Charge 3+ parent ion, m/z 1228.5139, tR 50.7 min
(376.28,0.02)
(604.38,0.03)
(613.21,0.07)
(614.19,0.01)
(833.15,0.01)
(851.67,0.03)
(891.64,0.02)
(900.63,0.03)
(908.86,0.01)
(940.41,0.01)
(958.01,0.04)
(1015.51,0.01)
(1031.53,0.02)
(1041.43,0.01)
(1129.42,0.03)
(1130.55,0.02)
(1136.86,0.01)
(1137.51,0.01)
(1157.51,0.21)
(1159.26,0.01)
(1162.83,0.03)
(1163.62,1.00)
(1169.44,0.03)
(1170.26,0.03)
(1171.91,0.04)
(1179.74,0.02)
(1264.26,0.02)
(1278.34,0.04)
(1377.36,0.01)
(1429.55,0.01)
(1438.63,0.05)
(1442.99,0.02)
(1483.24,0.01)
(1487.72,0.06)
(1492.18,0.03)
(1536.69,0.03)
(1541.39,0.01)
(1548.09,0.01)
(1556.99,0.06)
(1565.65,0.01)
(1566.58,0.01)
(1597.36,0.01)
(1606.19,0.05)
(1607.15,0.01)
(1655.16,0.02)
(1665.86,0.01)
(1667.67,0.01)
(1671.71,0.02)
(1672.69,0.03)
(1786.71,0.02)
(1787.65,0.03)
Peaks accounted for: 376.28 = y1; 604.38 = y3; 613.21 = b3; 614.19 = b3 13C; 900.63 = y12-H3PO4^2; 958.01 = y13-H3PO4^2; 1031.53 = y8-H3PO4; 1041.43 = b7; 1129.42 = y8; 1130.55 = y8 13C; 1171.91 = b16-H3PO4^2; 1442.99 = y20^2; 1671.71 = b12; 1786.71 = b13
Top candidate: [TMT6plex]-MHDGELEEQEEDDEK[TMT6plex]S[Phospho]DS[Phospho]EGGDLDK[TMT6plex]
P(correct): 99%
Not ruled out: none found
Molecular formula: C135[13C]12H232N33[15N]3O67P2S
Calculated monoisotopic mass: 3682.5363 Da
Backbone bonds with an ion: 8 of 24
Protein: Midasin (MDN1, Q9NU22)
Protein positions: 4737-4761
Protein's organism: Homo sapiens

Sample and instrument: organism=Homo sapiens. Sample conditions: strain: HEK293T; material: cells; extract: phosphopeptide enrichment (Fe-NTA); fraction: 3. Cleaved with trypsin. The spectra come from Orbitrap Fusion Lumos, and fragmentation was by CID. The fragment scans are low resolution (about ±0.5 m/z).